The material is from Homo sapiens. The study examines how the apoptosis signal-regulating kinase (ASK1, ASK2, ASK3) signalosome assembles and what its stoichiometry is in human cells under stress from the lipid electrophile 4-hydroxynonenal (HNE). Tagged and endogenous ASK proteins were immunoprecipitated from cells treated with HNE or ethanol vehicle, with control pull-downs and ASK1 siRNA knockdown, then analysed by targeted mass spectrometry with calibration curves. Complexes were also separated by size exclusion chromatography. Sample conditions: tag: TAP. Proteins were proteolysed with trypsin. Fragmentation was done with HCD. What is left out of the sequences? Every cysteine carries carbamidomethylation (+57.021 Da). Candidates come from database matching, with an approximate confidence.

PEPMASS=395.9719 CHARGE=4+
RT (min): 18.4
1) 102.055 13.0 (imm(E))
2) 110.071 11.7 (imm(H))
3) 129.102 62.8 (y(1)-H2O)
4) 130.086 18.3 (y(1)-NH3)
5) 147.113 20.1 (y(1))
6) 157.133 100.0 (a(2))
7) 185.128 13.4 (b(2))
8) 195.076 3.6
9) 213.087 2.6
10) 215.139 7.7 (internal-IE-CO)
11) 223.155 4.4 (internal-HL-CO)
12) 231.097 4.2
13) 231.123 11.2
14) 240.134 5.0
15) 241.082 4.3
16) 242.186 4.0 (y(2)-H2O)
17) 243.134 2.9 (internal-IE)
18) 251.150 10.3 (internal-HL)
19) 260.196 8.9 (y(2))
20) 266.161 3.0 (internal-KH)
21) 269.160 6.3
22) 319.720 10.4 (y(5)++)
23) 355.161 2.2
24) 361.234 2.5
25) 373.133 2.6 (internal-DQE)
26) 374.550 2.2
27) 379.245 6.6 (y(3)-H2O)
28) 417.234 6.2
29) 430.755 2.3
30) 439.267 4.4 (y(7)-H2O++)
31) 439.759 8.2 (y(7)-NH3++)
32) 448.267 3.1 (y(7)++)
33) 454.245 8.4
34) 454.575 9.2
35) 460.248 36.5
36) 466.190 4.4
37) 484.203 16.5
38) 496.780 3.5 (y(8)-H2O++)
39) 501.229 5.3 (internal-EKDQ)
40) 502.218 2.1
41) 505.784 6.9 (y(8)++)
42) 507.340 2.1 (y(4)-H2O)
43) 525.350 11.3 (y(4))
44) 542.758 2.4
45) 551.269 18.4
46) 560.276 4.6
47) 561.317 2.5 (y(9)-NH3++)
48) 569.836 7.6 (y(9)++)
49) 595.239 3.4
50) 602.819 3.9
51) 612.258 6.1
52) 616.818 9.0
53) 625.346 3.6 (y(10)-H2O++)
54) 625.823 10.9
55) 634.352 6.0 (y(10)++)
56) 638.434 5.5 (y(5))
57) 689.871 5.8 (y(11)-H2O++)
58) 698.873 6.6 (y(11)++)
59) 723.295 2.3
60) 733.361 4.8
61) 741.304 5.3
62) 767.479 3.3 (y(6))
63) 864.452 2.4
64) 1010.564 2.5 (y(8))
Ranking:
  AIEEKDQEIKHLK	0.99
Modified residues: none
Chemical formula: C69H117N19O23
Theoretical neutral mass: 1579.8570 Da
Precursor error: +1.0 ppm
Share of listed intensity explained: 66%
Bond coverage: 10 of 12
Observed mass: 1579.858 Da